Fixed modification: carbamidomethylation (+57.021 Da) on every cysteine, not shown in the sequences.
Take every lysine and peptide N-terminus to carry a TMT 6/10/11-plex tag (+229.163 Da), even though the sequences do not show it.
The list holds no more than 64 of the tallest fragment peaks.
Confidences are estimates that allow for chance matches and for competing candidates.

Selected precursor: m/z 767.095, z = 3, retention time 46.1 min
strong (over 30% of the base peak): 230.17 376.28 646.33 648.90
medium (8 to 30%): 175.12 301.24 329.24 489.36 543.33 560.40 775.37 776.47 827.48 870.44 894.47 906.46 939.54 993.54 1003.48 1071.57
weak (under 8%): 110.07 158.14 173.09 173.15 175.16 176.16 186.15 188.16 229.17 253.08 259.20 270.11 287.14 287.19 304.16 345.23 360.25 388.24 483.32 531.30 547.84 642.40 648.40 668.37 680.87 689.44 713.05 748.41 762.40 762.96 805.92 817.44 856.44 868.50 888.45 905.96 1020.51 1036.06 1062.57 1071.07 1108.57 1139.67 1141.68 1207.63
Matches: {"GTE[Methyl]DELDKYSEALK": 0.90}
Formula: C93[13C]12H170N19[15N]3O34 | Intensity explained: 60% | Measured neutral mass: 2298.263 Da
Assigned peaks:
230.17  whole tag
259.20  a1
287.19  b1
345.23  y4++
360.25  a2
376.28  y1
388.24  b2
489.36  y2
531.30  b3
560.40  y3
646.33  b4
648.90  y7++
680.87  b8++
689.44  y4
762.40  b9++
762.96  y9++
775.37  b5
776.47  y5
805.92  b10++
827.48  y10++
870.44  b11++
888.45  b6
905.96  b12++
906.46  b12++ isotope
939.54  y6
1003.48  b7

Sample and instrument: Sampled organism(s): Mus musculus. Sample conditions: strain: C57BL/6 background; material: tibialis anterior muscle; health: mixed: healthy and Duchenne muscular dystrophy models; multiplexed genotypes: wild type, mdx, mdx52 (3 mice each); fraction: IEF fraction 37. Protease: trypsin. Instrument = Q Exactive; fragmentation = HCD.